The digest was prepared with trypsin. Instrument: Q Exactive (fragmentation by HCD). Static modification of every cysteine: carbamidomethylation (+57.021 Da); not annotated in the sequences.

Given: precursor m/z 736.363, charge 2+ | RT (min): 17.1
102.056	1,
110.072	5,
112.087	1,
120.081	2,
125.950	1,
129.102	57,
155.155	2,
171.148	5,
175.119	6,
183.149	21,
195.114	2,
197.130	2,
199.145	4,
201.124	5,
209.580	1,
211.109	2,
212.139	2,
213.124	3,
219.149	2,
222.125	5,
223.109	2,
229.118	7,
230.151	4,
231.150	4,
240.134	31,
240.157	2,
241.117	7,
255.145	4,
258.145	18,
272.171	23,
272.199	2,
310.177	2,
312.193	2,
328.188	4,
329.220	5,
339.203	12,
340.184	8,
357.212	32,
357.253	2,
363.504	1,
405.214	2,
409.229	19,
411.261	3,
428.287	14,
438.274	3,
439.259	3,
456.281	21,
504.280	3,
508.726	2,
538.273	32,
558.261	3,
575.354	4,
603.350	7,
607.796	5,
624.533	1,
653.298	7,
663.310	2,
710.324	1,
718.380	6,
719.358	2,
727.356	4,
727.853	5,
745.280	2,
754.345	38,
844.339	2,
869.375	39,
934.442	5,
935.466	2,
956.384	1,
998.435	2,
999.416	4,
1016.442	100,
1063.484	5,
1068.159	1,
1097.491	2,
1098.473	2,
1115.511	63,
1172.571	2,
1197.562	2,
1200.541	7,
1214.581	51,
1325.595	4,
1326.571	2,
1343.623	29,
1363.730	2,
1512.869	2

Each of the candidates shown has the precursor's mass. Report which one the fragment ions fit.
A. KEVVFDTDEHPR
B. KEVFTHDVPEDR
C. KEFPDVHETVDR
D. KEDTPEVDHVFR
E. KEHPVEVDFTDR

Result: A, KEVVFDTDEHPR.

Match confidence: confident, 99%
Assigned peaks: 175.119 [y1]; 272.171 [y2]; 409.229 [y3]; 538.273 [y4]; 653.298 [y5]; 754.345 [y6]; 869.375 [y7]; 1016.442 [y8]; 508.726 [y8++]; 1115.511 [y9]; 558.261 [y9++]; 1214.581 [y10]; 607.796 [y10++]; 1343.623 [y11]; 258.145 [b2]; 357.212 [b3]; 456.281 [b4]; 603.350 [b5]; 718.380 [b6]; 934.442 [b8]; 1063.484 [b9]; 1200.541 [b10]; 255.145 [y2-NH3]; 998.435 [y8-H2O]; 999.416 [y8-NH3]; 1097.491 [y9-H2O]; 1098.473 [y9-NH3]; 1197.562 [y10-NH3]; 1325.595 [y11-H2O]; 663.310 [y11-H2O++]; 240.134 [b2-H2O]; 241.117 [b2-NH3]; 339.203 [b3-H2O]; 340.184 [b3-NH3]; 438.274 [b4-H2O]; 439.259 [b4-NH3]; 230.151 [a2]; 329.220 [a3]; 428.287 [a4]; 575.354 [a5]; 727.356 [prec-H2O++]; 727.853 [prec-NH3++]; 171.148 [int VV-CO]; 199.145 [int VV]; 201.124 [int EV-CO]; 211.109 [int EV-H2O]; 229.118 [int EV]; 310.177 [int EVV-H2O]; 328.188 [int EVV]; 102.056 [E immonium]; 110.072 [H immonium]; 112.087 [R-NH3 immonium]; 120.081 [F immonium]